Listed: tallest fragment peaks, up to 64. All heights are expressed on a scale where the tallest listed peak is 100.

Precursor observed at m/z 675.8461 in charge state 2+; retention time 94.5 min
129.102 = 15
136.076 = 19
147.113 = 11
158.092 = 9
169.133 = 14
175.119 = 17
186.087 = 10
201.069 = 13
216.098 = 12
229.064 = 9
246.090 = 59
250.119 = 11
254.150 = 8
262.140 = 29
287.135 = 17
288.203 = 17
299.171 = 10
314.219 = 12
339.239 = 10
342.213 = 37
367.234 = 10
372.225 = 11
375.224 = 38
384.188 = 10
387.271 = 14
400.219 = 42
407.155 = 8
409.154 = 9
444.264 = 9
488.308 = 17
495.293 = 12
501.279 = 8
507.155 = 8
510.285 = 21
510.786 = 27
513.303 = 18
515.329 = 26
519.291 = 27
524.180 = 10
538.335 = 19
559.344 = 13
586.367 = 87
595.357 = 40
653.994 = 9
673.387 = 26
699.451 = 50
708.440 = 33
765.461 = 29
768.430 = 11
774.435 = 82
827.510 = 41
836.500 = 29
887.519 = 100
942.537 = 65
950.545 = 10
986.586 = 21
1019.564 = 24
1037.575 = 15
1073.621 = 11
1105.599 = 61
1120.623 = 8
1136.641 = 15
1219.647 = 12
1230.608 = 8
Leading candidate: MNYDQIAQVLR (confidence 99%)
Monoisotopic mass: 1349.6762 Da
Explained intensity: 36%
Protein's organism: Chlamydomonas reinhardtii
Observed mass: 1349.678 Da
Stretches of unproven order: none
Ions assigned:
136.076,immonium Y
158.092,y1-NH3+
175.119,y1+
229.064,b2-NH3+
246.090,b2+
288.203,y2+
299.171,int AQV
387.271,y3+
407.155,int YDQ
409.154,b3+
507.155,b4-NH3+
515.329,y4+
524.180,b4+
586.367,y5+
699.451,y6+
827.510,y7+
942.537,y8+
1105.599,y9+
1219.647,y10+
Apparently also in the isolation window: KGGVPVGIGANSVITNAIIDK/3 at m/z 675.06, with y1+ 147.113, y2+ 262.140, b4+ 342.213, y3+ 375.224, y4+ 488.308, b6+ 538.335, y5+ 559.344, b7+ 595.357, y6+ 673.387, b8+ 708.440, b9+ 765.461, y7+ 774.435, b10+ 836.500, y8+ 887.519, b11+ 950.545, y9+ 986.586, b12+ 1037.575, y10+ 1073.621, b13+ 1136.641

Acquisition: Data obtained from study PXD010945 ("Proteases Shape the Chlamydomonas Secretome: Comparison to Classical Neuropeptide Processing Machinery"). Sampled organism(s): Chlamydomonas reinhardtii. Recorded for this sample: material: soluble secretome of mating gametes; extract: SDS-PAGE gel slice, tryptic digest. Digestion of the proteins employed trypsin. Instrument: Orbitrap Fusion.